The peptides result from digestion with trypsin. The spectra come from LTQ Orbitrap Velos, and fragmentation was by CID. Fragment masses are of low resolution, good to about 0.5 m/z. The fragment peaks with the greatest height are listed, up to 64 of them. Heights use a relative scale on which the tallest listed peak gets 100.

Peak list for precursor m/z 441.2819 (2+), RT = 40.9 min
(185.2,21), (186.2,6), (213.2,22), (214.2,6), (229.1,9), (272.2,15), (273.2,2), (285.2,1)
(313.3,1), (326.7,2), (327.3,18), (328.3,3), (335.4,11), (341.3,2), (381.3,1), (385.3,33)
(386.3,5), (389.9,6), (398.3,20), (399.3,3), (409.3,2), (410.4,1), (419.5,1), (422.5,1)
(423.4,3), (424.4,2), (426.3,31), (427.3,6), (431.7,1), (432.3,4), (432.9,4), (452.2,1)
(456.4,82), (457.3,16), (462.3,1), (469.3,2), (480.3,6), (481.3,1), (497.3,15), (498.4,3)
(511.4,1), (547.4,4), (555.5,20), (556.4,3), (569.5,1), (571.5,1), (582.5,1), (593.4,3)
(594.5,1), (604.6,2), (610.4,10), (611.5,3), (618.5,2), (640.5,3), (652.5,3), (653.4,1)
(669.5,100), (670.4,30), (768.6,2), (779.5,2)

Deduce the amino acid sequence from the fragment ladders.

The precursor's neutral mass is 880.549 Da, given m/z 441.2819 and charge 2+.

From a start of water plus a proton (19.018), the y ions read from the C-terminal end:
y2 272.2: +253.2 = perhaps P + R (order unknown)
y3 385.3: +113.1 = L/I
y4 456.4: +71.1 = A
y5 555.5: +99.1 = V
y6 669.5: +114.0 = N
y7 768.6: +99.1 = V
From: last y ion; to: whole peptide (MH+); difference: 113.0 = L/I

b ions, from the N-terminus, starting at a proton (1.007):
b2 213.2: +212.2 = perhaps D + P, or L/I + V (order unknown)
b3 327.3: +114.1 = N
b4 426.3: +99.0 = V
b5 497.3: +71.0 = A
b6 610.4: +113.1 = L/I
Spacing between the final b ion and MH+ minus water: 253.1 = perhaps P + R (order unknown)

Combined: LVNVAL<gap 253.2>. These steps give only the mass of each gap. Each L may be isoleucine.

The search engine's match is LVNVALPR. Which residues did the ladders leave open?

253.2 = PR (calculated 253.154)
Peptide mass: 880.549 Da (calculated).

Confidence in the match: firm, 99%
Peak annotations:
y(2) 272.2
y(3) 385.3
y(4) 456.4
y(4)^2 229.1
y(5) 555.5
y(6) 669.5
y(6)^2 335.4
y(7) 768.6
b(2) 213.2
b(3) 327.3
b(4) 426.3
b(5) 497.3
b(6) 610.4
y(6)-NH3 652.5
b(5)-NH3 480.3
b(6)-NH3 593.4
a(2) 185.2
a(4) 398.3
p-H2O^2 432.3
y(3)+i 386.3
b(4)+i 427.3
y(4)+i 457.3
b(5)-NH3+i 481.3
b(5)+i 498.4
y(5)+i 556.4
b(6)-NH3+i 594.5
b(6)+i 611.5
y(6)-NH3+i 653.4
y(6)+i 670.4